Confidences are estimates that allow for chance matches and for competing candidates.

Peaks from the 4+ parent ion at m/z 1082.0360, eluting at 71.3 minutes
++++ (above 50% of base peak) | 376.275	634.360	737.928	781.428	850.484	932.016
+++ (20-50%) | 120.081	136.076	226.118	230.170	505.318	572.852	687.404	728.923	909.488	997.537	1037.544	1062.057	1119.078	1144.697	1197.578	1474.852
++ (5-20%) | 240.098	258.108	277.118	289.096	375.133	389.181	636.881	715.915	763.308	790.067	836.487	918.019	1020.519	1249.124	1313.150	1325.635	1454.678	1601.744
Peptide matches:
- (tmt)-SLK(tmt)ELDQTTPQYMENMEQVFEQC(cam)QQFEEK(tmt) (confident, 99%)
Backbone bonds with an ion: 21 of 28 | Protein: Protein kinase C and casein kinase substrate in neurons protein 2 (Pacsin2, Q9WVE8)
Peaks accounted for: 737.928 -> b9++; 850.484 -> b11++; 781.428 -> y4; 932.016 -> b12++; 634.360 -> y3; 376.275 -> y1; 505.318 -> y2; 1062.057 -> b14++; 572.852 -> b6++; 1119.078 -> b15++; 1474.852 -> b9; 230.170 -> whole tag; 728.923 -> b9-H2O++; 1197.578 -> y7; 687.404 -> b8++; 1144.697 -> b6; 120.081 -> imm. F; 997.537 -> b13++; 909.488 -> y5; 136.076 -> imm. Y; 1037.544 -> y6; 226.118 -> int. PQ; 1601.744 -> y10; 1325.635 -> y8; 375.133 -> int. MEN; 1249.124 -> b17++; 1454.678 -> y9; 240.098 -> int. EQ-H2O; 636.881 -> b7++; 289.096 -> int. QC(cam); 258.108 -> int. EQ; 389.181 -> int. PQY; 763.308 -> int. PQYMEN; 277.118 -> int. FE; 1313.150 -> b18++; 1020.519 -> y6-NH3

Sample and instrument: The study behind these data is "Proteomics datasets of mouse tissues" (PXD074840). organism=Mus musculus. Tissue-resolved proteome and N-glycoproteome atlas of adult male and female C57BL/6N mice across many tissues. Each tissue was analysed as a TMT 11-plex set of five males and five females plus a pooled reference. Recorded for this sample: strain: C57BL/6N; sex: male and female mixed in TMT set. Proteolysis was carried out with trypsin. Instrument used: Orbitrap Exploris 240. Fragmentation used: HCD.